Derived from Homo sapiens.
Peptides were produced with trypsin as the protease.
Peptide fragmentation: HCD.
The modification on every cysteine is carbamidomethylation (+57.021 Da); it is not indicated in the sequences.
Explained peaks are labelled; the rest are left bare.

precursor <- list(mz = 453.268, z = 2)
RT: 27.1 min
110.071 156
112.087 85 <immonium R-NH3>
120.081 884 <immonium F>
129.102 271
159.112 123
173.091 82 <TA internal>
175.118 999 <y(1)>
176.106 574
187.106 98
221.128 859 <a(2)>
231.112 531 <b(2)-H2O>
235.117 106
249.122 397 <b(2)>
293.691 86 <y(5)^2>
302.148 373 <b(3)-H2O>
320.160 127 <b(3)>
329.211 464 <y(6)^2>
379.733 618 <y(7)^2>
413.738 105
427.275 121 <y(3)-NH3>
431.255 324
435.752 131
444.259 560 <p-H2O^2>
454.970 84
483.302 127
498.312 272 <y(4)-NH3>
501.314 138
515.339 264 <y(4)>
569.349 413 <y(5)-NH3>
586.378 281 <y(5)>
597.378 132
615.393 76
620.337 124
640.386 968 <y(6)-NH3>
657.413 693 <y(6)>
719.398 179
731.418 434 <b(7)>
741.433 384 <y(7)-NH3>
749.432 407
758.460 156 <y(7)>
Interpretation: FTAAALRR, 98%
Modifications: none; Chemical formula: C40H68N14O10; Calculated mass: 904.5243 Da; Protein: N-acetyllactosaminide beta-1,3-N-acetylglucosaminyltransferase 3 (B3GNT3, Q9Y2A9); Location: 278-285; Protein's organism: Homo sapiens; Observed mass: 904.521 Da; Order not shown by the fragments: A5-R7